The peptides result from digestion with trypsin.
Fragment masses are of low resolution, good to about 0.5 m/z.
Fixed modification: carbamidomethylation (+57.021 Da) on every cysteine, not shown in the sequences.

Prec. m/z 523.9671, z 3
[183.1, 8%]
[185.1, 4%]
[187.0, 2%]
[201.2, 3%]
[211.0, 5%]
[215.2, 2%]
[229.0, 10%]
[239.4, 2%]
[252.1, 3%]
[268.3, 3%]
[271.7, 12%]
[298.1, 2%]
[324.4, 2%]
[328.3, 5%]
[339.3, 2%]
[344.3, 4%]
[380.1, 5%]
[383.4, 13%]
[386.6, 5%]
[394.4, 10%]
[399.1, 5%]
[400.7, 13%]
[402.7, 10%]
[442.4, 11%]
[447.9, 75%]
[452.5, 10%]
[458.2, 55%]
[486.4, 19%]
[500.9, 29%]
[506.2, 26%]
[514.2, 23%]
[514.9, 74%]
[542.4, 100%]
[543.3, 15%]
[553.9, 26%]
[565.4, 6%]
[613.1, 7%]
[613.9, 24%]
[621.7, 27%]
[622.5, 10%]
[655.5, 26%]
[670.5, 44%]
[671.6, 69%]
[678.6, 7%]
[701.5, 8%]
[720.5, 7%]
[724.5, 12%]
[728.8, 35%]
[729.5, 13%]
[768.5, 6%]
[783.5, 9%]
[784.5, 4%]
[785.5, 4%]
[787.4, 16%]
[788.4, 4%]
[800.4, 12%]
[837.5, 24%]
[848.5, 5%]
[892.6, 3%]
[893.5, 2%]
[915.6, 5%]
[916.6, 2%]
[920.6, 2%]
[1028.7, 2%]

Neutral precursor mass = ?
Take the m/z, subtract 1.00728, multiply what remains by 3, and you get 1568.879 Da.

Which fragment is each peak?
y1 (185.1), y4 (542.4), y4(2+) (271.7), y5 (655.5), y6 (783.5), y7 (920.6), y9(2+) (553.9), y10(2+) (621.7), y11(2+) (671.6), y11(3+) (447.9), y12(2+) (728.8), y12(3+) (486.4), b2 (229.0), b7 (787.4), b7(2+) (394.4), b8 (915.6), b8(2+) (458.2), b9 (1028.7), b9(2+) (514.9), a2 (201.2), y4 isotope (543.3), y6 isotope (784.5), b7 isotope (788.4), b8 isotope (916.6)

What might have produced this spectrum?
1. IDVK[+8.0142]GEHQLPLFR[+10.0083] [99%]

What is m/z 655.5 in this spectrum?
Identity of m/z 655.5: y5 - the last 5 residues (LPLFR), charge 1+.

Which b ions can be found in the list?
b2, b7, b8 and b9.